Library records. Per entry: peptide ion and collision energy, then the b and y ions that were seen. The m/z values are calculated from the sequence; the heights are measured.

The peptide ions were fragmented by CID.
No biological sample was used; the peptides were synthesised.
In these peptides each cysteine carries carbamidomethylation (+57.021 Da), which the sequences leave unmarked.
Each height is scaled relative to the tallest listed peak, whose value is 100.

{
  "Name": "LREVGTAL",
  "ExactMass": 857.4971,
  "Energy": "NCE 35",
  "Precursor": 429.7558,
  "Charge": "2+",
  "peak_mz": [132.1019, 203.1390, 270.1924, 304.1867, 328.6899, 361.2082, 364.2085, 373.2138, 399.2350, 460.2766, 498.3035, 555.3250, 589.3192, 656.3726, 727.4097, 745.4203],
  "h": [19, 26, 4, 3, 2, 8, 42, 7, 6, 2, 18, 6, 3, 45, 100, 2],
  "ion": ["y1", "y2", "b2", "y3", "b6++", "y4", "b7++", "y7++", "b3", "y5", "b4", "b5", "y6", "b6", "b7", "y7"]
}

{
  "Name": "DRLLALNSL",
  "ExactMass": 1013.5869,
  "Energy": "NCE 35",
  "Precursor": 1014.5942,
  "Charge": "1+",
  "peak_mz": [569.3406, 682.4246, 796.4676, 883.4996, 899.5673],
  "h": [2, 2, 4, 5, 100],
  "ion": ["b5", "b6", "b7", "b8", "y8"]
}

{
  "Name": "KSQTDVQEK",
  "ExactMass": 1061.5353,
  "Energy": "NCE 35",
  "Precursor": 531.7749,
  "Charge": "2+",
  "peak_mz": [276.1554, 344.1928, 360.1821, 394.2009, 404.2140, 424.2114, 445.2405, 458.7222, 467.7274, 503.2824, 560.2675, 618.3093, 659.3359, 719.3570, 787.3945, 847.4156, 916.4371, 934.4476],
  "h": [5, 1, 4, 2, 2, 16, 5, 9, 9, 41, 30, 5, 20, 18, 15, 20, 20, 100],
  "ion": ["y2", "b3", "y6++", "b7++", "y3", "y7++", "b4", "b8++", "y8++", "y4", "b5", "y5", "b6", "y6", "b7", "y7", "b8", "y8"]
}

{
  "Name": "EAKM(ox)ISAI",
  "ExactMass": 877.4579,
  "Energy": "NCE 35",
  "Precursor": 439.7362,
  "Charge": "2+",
  "peak_mz": [132.1019, 201.0870, 203.1390, 290.1711, 329.1819, 338.6703, 374.1889, 375.2149, 403.2551, 589.3014, 676.3334, 678.3855, 747.3705],
  "h": [100, 5, 95, 77, 18, 9, 77, 18, 9, 27, 27, 23, 73],
  "ion": ["y1", "b2", "y2", "y3", "b3", "b6++", "b7++", "y7++", "y4", "b5", "b6", "y6", "b7"]
}

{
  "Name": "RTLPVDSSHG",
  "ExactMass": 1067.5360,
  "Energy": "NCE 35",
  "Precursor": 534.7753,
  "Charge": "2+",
  "peak_mz": [213.0982, 300.1302, 301.1324, 341.6978, 371.2401, 387.1623, 406.2009, 456.7247, 468.2929, 497.2592, 502.1892, 567.3613, 601.2576, 682.3882, 698.3104, 769.4203, 811.3945, 856.4523],
  "h": [38, 9, 2, 4, 16, 62, 4, 13, 11, 56, 64, 11, 7, 100, 13, 16, 4, 82],
  "ion": ["y2", "y3", "y6++", "b6++", "b3", "y4", "y8++", "y9++", "b4", "b9++", "y5", "b5", "y6", "b6", "y7", "b7", "y8", "b8"]
}

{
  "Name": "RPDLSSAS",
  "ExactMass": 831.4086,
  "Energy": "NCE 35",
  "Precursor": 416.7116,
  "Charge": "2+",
  "peak_mz": [177.0870, 241.6397, 254.1611, 264.1190, 285.1557, 328.6718, 351.1510, 364.1903, 464.2351, 482.2722, 569.3042, 579.2620, 656.3362, 727.3734],
  "h": [14, 4, 36, 9, 4, 9, 9, 91, 4, 14, 11, 11, 32, 100],
  "ion": ["y2", "b4++", "b2", "y3", "b5++", "b6++", "y4", "b7++", "y5", "b4", "b5", "y6", "b6", "b7"]
}

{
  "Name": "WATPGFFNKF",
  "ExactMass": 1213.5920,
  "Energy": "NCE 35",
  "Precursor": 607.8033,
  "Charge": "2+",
  "peak_mz": [258.1237, 294.1812, 359.1714, 380.1949, 408.2242, 428.7213, 479.2451, 513.2456, 525.2638, 555.2925, 660.3140, 702.3610, 759.3824, 807.3824, 856.4352, 921.4254, 957.4828, 1028.5200, 1049.5204],
  "h": [24, 6, 60, 1, 6, 5, 19, 3, 47, 11, 8, 6, 8, 5, 100, 5, 48, 4, 18],
  "ion": ["b2", "y2", "b3", "y6++", "y3", "y7++", "y8++", "b5", "b9++", "y4", "b6", "y5", "y6", "b7", "y7", "b8", "y8", "y9", "b9"]
}

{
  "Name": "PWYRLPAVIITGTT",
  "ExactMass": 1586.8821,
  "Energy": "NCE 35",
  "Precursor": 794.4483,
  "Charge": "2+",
  "peak_mz": [284.1393, 379.1823, 442.7425, 447.2027, 492.2664, 548.8187, 571.3506, 603.3038, 605.3505, 652.8823, 655.8846, 684.3953, 704.4189, 716.3879, 734.9192, 745.9219, 775.4560, 813.4406, 872.5088, 884.4777, 983.5461, 985.5928, 1096.6302, 1141.6940, 1209.7142, 1304.7573, 1310.7620, 1367.7834],
  "h": [3, 12, 4, 2, 35, 61, 3, 8, 73, 2, 78, 29, 5, 35, 63, 2, 2, 4, 21, 13, 100, 8, 93, 4, 97, 8, 13, 10],
  "ion": ["b2", "y4", "b7++", "b3", "y5", "b9++", "y11++", "b4", "y6", "y12++", "b11++", "b12++", "y7", "b5", "b13++", "y13++", "y8", "b6", "y9", "b7", "b8", "y10", "b9", "y11", "b10", "y12", "b11", "b12"]
}

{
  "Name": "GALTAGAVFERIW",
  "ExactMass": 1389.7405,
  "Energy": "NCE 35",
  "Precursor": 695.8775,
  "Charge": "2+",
  "peak_mz": [205.0972, 242.1499, 318.1812, 343.1976, 414.2347, 425.2345, 471.2562, 474.2823, 524.7823, 537.2905, 542.2933, 575.3062, 593.8326, 603.3250, 631.8482, 641.3617, 667.3668, 750.3933, 788.4301, 849.4617, 917.4727, 920.4988, 977.5203, 1048.5575, 1073.5739, 1149.6051, 1186.6578],
  "h": [5, 1, 12, 4, 9, 1, 3, 18, 16, 100, 9, 5, 68, 21, 5, 22, 6, 55, 9, 29, 12, 10, 34, 10, 38, 5, 66],
  "ion": ["y1", "b3", "y2", "b4", "b5", "y6++", "b6", "y3", "y9++", "b11++", "b7", "y10++", "b12++", "y4", "y11++", "b8", "y12++", "y5", "b9", "y6", "b10", "y7", "y8", "y9", "b11", "y10", "b12"]
}

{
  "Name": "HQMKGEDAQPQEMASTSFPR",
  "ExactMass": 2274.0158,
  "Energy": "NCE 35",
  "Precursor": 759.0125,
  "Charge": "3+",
  "peak_mz": [266.1248, 272.1717, 356.1658, 397.1653, 413.6793, 419.2401, 506.2722, 513.2271, 525.2602, 561.7535, 582.2817, 607.3198, 625.7828, 689.8246, 690.3041, 694.3519, 711.3243, 725.3432, 765.3890, 782.8566, 791.3428, 826.3512, 834.8589, 847.3779, 875.8887, 885.3827, 896.4294, 897.3883, 928.8987, 939.9362, 1002.4329, 1005.4564, 1025.4469, 1069.4857, 1153.5306, 1250.5582],
  "h": [2, 5, 2, 2, 3, 5, 7, 11, 2, 2, 2, 8, 100, 1, 16, 20, 4, 3, 13, 2, 11, 6, 6, 1, 1, 5, 18, 13, 7, 2, 8, 11, 63, 5, 3, 22],
  "ion": ["b2", "y2", "b6++", "b3", "b7++", "y3", "y4", "b9++", "b4", "b10++", "b5", "y5", "b11++", "y12++", "b12++", "y6", "b6", "y13++", "y7", "y14++", "b14++", "b7", "b15++", "y15++", "y16++", "b16++", "y8", "b8", "b17++", "y17++", "b18++", "y18++", "b9", "y19++", "y10", "b11"]
}

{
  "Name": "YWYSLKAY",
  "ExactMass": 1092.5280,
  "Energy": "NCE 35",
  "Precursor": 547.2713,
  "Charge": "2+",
  "peak_mz": [182.0812, 253.1183, 350.1499, 381.2133, 456.7343, 465.7396, 494.2973, 513.2133, 581.3293, 600.2453, 713.3293, 744.3926, 841.4243, 912.4614, 930.4720],
  "h": [21, 4, 44, 5, 100, 6, 6, 7, 17, 2, 4, 81, 4, 25, 2],
  "ion": ["y1", "y2", "b2", "y3", "b7++", "y7++", "y4", "b3", "y5", "b4", "b5", "y6", "b6", "b7", "y7"]
}

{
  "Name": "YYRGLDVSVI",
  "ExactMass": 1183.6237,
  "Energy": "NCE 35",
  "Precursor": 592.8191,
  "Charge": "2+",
  "peak_mz": [231.1703, 318.2024, 384.6874, 417.2708, 434.2216, 477.7376, 483.2350, 511.2875, 527.2719, 532.2977, 653.3406, 768.3675, 858.5043, 867.4359, 954.4680, 1053.5364],
  "h": [8, 10, 1, 4, 5, 14, 8, 1, 100, 3, 5, 13, 2, 32, 35, 25],
  "ion": ["y2", "y3", "b6++", "y4", "b7++", "b8++", "b3", "y9++", "b9++", "y5", "b5", "b6", "y8", "b7", "b8", "b9"]
}